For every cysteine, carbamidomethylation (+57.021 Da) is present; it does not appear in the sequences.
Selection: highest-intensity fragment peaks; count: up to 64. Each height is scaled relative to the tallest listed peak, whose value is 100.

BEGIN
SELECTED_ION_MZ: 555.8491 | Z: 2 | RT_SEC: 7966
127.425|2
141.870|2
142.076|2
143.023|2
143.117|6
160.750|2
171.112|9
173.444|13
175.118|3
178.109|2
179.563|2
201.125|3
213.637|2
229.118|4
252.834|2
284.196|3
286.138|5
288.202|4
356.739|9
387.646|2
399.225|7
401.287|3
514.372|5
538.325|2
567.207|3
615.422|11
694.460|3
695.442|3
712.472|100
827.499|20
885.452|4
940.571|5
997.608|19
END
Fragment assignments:
- y1 +R, 175.12
- y2 +L, 288.20
- y3 +I, 401.29
- y4 +L, 514.37
- y5 +T, 615.42
- y6 +P, 712.47
- y6^2+, 356.74
- y7 +D, 827.50
- y8 +L, 940.57
- y9 +G, 997.61
- b2 +LG, 171.11
- b3 +L, 284.20
- b4 +D, 399.23
- y6-H2O, 694.46
- y6-NH3, 695.44
- a2, 143.12
- int. LD-CO, 201.13
- int. LD, 229.12
- int. GLD, 286.14
Candidates, best first:
  LGLDPTLILR | almost certain
Modifications: none; Molecular formula: C51H91N13O14; Mass error: +2.5 ppm; Explained intensity: 84%; Cleavages seen: 9 of 9; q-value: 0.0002; Source protein: Coiled-coil domain-containing protein 38 (Ccdc38, Q8CDN8); Taxon: Mus musculus; Stretches of unproven order: none

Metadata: The sample was taken from Mus musculus. Immunoprecipitation of SLX/SLXL1 from mouse testis lysate followed by mass spectrometry. Testes from wild type, Slx knockout, Slxl1 knockout and double knockout males were compared to identify interacting proteins. Recorded for this sample: material: testis lysate; treatment: SLX/SLXL1 antibody immunoprecipitation. Digestion of the proteins employed trypsin. Fragmentation type: HCD.